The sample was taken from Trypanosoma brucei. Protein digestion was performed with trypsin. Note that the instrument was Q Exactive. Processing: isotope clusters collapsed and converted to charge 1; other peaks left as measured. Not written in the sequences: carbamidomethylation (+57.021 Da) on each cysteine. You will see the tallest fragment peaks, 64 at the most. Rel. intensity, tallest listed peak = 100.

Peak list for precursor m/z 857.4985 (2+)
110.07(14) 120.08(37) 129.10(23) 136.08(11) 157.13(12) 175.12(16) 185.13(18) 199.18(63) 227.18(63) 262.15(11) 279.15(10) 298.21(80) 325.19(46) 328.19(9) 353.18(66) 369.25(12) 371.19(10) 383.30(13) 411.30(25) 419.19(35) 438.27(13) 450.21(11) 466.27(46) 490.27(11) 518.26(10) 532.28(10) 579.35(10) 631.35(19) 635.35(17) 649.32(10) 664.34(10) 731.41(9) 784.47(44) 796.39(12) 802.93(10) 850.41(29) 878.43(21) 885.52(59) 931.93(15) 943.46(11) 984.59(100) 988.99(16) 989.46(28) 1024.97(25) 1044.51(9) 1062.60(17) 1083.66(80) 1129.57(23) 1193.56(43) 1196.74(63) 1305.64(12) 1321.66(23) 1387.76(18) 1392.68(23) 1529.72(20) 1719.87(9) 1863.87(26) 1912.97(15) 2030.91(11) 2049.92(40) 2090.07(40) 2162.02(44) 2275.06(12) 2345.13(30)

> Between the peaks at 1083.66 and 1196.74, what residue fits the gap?
That is a gap of 113.08, so it matches leucine or isoleucine (L/I) (residue mass 113.08).

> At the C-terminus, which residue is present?
Residue: arginine (R).

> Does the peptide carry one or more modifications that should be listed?
No, none to report.

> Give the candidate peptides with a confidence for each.
FGVDVLVVTPNLVVSR (99%)

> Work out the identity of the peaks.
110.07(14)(unknown) 120.08(37)(imm. F) 129.10(23)(unknown) 136.08(11)(unknown) 157.13(12)(unknown) 175.12(16)(y1+) 185.13(18)(unknown) 199.18(63)(unknown) 227.18(63)(unknown) 262.15(11)(y2+) 279.15(10)(unknown) 298.21(80)(unknown) 325.19(46)(internal PNL) 328.19(9)(internal DVL) 353.18(66)(unknown) 369.25(12)(unknown) 371.19(10)(internal GVDV) 383.30(13)(unknown) 411.30(25)(internal VLVV) 419.19(35)(b4+) 438.27(13)(unknown) 450.21(11)(unknown) 466.27(46)(unknown) 490.27(11)(a5+) 518.26(10)(b5+) 532.28(10)(unknown) 579.35(10)(unknown) 631.35(19)(b6+) 635.35(17)(unknown) 649.32(10)(unknown) 664.34(10)(unknown) 731.41(9)(unknown) 784.47(44)(y7+) 796.39(12)(unknown) 802.93(10)(unknown) 850.41(29)(unknown) 878.43(21)(unknown) 885.52(59)(y8+) 931.93(15)(unknown) 943.46(11)(unknown) 984.59(100)(y9+) 988.99(16)(unknown) 989.46(28)(unknown) 1024.97(25)(unknown) 1044.51(9)(unknown) 1062.60(17)(unknown) 1083.66(80)(y10+) 1129.57(23)(unknown) 1193.56(43)(unknown) 1196.74(63)(y11+) 1305.64(12)(unknown) 1321.66(23)(unknown) 1387.76(18)(unknown) 1392.68(23)(unknown) 1529.72(20)(unknown) 1719.87(9)(unknown) 1863.87(26)(unknown) 1912.97(15)(unknown) 2030.91(11)(unknown) 2049.92(40)(unknown) 2090.07(40)(unknown) 2162.02(44)(unknown) 2275.06(12)(unknown) 2345.13(30)(unknown)

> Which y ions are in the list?
y1, y2, y7, y8, y9, y10 and y11.

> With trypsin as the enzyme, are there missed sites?
Zero missed sites.